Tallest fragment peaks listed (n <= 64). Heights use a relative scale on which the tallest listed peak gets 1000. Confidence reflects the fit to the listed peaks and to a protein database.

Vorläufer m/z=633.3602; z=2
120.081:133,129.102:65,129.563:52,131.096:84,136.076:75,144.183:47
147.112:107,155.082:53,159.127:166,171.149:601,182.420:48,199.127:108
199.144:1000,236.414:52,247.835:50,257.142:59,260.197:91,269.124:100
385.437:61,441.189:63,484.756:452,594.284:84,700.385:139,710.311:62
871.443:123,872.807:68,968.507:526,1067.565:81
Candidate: VVVPGNPLDDLK
Certainty: 0.50
Runners-up: VVVPGNPLDDIK 0.50
I/L variants: identical fragment masses.
Precursor neutral mass: 1264.706 Da
Peak annotations (first sequence): 147.11 [y1], 260.20 [y2], 700.39 [y6], 871.44 [y8], 968.51 [y9], 484.76 [y9^2], 1067.57 [y10], 199.14 [b2], 129.10 [y1-H2O], 171.15 [a2], 155.08 [PG internal], 269.12 [PGN internal], 594.28 [PGNPLD internal]

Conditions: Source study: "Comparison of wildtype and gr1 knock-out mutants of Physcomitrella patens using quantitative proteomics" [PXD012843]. The biological source of the sample is Physcomitrium patens. Proteins were proteolysed with trypsin. Spectra from Q Exactive, fragmentation method HCD.